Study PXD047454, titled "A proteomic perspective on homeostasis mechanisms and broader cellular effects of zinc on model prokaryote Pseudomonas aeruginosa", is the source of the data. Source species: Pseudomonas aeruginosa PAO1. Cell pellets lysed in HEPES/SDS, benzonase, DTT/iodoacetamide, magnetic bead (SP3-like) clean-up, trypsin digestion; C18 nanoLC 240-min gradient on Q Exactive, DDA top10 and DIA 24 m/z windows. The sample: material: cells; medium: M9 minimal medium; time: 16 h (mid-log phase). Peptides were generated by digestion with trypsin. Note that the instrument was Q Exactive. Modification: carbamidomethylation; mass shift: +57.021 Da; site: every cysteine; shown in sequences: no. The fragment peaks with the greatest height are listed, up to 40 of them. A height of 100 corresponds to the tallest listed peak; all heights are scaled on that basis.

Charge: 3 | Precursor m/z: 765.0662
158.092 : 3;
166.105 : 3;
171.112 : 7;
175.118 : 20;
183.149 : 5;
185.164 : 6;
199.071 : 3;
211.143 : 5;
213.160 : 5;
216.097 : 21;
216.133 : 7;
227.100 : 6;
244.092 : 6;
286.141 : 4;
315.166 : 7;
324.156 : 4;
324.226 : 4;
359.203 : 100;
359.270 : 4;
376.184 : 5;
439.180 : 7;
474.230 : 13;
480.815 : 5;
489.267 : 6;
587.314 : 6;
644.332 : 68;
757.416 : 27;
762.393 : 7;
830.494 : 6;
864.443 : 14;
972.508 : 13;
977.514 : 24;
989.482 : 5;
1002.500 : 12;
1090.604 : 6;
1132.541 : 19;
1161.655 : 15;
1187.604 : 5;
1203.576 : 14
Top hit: SKPDPEPLLLACSQLGIDPSR - confident, 99%
Modified residues: only the fixed ones
Formula: C99H165N27O33S
Calculated mass: 2292.1784 Da
Explained intensity: 80%
Source protein: N-acetylmuramic acid 6-phosphate phosphatase (mupP, Q9HZ62)
Residues: 145-165
Precursor neutral mass: 2292.177 Da
Order not fixed by the main ion series: S1-K2, P3-P7, S13-Q14, P19-S20
Matched peaks: 175.118 y1+, 359.203 y3+, 474.230 y4+, 587.314 y5+, 644.332 y6+, 757.416 y7+, 972.508 y9+, 1132.541 y10+, 1203.576 y11+, 216.133 b2+, 376.184 b7++, 864.443 b8+, 489.267 b9++, 1090.604 b10+, 1161.655 b11+, 158.092 y1-NH3+, 171.112 int LG, 183.149 int PL-CO, 211.143 int PL, 216.097 int SQ, 227.100 int PE, 286.141 int GID, 324.156 int PEP, 324.226 int PLL, 439.180 int PDPE